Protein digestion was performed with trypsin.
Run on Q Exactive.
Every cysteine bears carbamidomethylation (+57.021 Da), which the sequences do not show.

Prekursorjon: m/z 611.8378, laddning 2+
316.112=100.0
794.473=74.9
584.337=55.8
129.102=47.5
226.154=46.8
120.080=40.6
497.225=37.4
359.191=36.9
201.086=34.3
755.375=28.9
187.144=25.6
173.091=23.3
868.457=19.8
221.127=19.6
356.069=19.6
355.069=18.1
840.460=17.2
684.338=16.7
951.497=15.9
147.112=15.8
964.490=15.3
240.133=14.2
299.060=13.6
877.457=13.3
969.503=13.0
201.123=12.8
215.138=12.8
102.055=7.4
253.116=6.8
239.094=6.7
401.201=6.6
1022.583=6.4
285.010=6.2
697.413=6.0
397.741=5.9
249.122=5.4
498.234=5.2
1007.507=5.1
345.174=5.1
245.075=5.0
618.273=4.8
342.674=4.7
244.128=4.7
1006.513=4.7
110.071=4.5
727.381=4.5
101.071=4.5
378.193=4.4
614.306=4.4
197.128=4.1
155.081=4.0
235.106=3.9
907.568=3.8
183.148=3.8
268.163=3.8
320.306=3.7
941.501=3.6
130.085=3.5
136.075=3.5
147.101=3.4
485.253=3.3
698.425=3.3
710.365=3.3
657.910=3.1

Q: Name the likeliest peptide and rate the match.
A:
- AEDLPLPKPDK, 0.99

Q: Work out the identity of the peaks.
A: [(147.11, "y1"), (359.19, "y3"), (584.34, "y5"), (794.47, "y7"), (397.74, "y7^2"), (1022.58, "y9"), (201.09, "b2"), (316.11, "b3"), (129.10, "y1-H2O"), (130.09, "y1-NH3"), (244.13, "y2-H2O"), (173.09, "a2"), (102.06, "immonium E")]

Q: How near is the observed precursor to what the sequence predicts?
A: The theoretical m/z is 611.8375, which gives an error of +0.4 ppm.

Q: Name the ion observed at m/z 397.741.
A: Peak at m/z 397.741, assigned y7^2: the last 7 residues (PLPKPDK), charge 2+.

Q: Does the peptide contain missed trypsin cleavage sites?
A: There are none.

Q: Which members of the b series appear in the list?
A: b2 and b3.